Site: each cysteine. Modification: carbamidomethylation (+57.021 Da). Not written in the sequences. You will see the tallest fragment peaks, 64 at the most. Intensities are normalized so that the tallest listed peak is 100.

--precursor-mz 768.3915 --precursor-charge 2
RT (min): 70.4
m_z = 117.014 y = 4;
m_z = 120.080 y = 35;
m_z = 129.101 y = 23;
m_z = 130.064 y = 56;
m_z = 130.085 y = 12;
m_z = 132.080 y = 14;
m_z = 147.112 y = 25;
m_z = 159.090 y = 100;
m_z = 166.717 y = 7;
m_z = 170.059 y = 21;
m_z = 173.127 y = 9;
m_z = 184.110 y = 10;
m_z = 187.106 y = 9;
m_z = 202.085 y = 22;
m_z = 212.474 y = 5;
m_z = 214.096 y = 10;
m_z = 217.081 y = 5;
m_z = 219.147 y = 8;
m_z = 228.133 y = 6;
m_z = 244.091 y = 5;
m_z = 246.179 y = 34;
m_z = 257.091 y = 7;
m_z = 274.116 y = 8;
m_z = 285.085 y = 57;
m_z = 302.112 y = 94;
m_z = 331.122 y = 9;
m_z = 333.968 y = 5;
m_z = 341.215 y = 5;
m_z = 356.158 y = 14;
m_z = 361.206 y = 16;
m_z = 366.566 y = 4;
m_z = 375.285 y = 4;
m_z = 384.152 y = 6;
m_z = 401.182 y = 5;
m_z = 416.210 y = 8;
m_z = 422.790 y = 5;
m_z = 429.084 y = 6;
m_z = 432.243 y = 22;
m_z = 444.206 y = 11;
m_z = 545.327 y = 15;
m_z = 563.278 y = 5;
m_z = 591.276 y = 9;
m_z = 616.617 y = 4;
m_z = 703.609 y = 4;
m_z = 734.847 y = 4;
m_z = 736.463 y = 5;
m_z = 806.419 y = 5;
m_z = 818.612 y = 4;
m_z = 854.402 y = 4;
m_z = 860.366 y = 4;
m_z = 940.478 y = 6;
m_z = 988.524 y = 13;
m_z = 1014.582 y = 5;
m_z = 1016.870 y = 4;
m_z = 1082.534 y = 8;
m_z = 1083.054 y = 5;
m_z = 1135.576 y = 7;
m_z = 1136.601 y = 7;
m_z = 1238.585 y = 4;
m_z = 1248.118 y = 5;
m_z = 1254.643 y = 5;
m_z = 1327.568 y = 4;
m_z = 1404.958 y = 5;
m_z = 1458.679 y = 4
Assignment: WDVFSENLLADVK
Confidence: very high
Modifications: none
Theoretical neutral mass: 1534.7668 Da
Precursor error: +1.1 ppm
From protein: Syntaxin-11 (STX11, O75558)
Position in protein: 186-198
Species: Homo sapiens
Precursor neutral mass: 1534.768 Da
Peak annotations:
159.090: imm. W
302.112: b2
120.080: imm. F
246.179: y2
147.112: y1
129.101: y1-H2O
432.243: y4
361.206: y3
545.327: y5
988.524: y9
130.085: y1-NH3
444.206: int. SENL
331.122: int. SEN
274.116: a2
228.133: int. NL
341.215: int. NLL
217.081: int. SE
244.091: int. EN
401.182: b3

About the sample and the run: The sample under study is from Homo sapiens. The sample: clinical group: histologically normal; time: adult; material: platelets; extract: basic reversed-phase peptide fractionation; method: basic reversed-phase fractionation, LTQ Orbitrap Velos; fraction: 19. The peptides come from proteins digested with trypsin. Dissociation method: HCD.